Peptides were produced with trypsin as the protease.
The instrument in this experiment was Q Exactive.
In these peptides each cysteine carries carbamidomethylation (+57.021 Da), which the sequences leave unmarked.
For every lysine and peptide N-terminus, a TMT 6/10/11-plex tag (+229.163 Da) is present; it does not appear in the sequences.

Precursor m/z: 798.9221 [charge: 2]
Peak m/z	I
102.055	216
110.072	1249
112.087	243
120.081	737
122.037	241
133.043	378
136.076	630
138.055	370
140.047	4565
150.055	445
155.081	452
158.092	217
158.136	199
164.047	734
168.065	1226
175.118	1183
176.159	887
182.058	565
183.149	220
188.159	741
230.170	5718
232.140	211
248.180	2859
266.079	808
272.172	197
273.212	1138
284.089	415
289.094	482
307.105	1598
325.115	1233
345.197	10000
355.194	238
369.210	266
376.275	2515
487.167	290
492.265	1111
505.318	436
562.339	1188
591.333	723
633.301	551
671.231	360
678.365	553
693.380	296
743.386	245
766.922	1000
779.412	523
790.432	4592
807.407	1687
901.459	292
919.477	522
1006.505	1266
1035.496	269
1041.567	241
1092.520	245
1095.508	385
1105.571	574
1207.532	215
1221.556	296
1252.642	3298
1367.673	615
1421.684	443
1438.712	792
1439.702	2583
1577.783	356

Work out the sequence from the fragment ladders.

Converting the precursor at m/z 798.9221 (2+) to neutral mass gives 1595.830 Da.

y ladder from the C-terminus, baseline water + proton = 19.018:
y1 376.275: +357.257 = K(+229.16)
y2 505.318: +129.043 = E
y3 562.339: +57.021 = G
y4 693.380: +131.041 = M
y5 790.432: +97.052 = P
y6 919.477: +129.045 = E
y7 1006.505: +87.028 = S
y8 1105.571: +99.066 = V
y9 1252.642: +147.071 = F
From the last y ion to the whole peptide (MH+): 344.19 = a gap consistent with D, after taking off the terminal +229.16

Series: b; read from: N-terminus; start: a proton (1.007):
b1 345.197: +344.190 = a gap consistent with D, after taking off the terminal +229.16
b2 492.265: +147.068 = F
b3 591.333: +99.068 = V
b4 678.365: +87.032 = S
b5 807.407: +129.042 = E
b7 1035.496: +228.089 = a gap that could be M + P, or N + N
b8 1092.520: +57.024 = G
b9 1221.556: +129.036 = E
Gap between the last b ion and the whole peptide (MH+, less water): 357.27 = K(+229.16)

Putting the steps together: {344.190}FVSEPMGEK. This is not a full sequence.

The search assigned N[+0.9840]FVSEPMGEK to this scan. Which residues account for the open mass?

[+229.1629]-N[+0.9840] accounts for the 344.190 gap (calc. 344.190).
The whole peptide comes to 1595.827 Da, against 1595.830 measured.

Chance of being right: 99%
Annotation: imm E = 102.06 | imm F = 120.08 | cleaved tag = 230.17 | b1 = 345.20 | y1 = 376.28 | b2 = 492.27 | y2 = 505.32 | y3 = 562.34 | b3 = 591.33 | b4 = 678.37 | y4 = 693.38 | a5 = 779.41 | y5 = 790.43 | b5 = 807.41 | y6-H2O = 901.46 | y6 = 919.48 | y7 = 1006.51 | b7 = 1035.50 | b8 = 1092.52 | y8 = 1105.57 | b9 = 1221.56 | y9 = 1252.64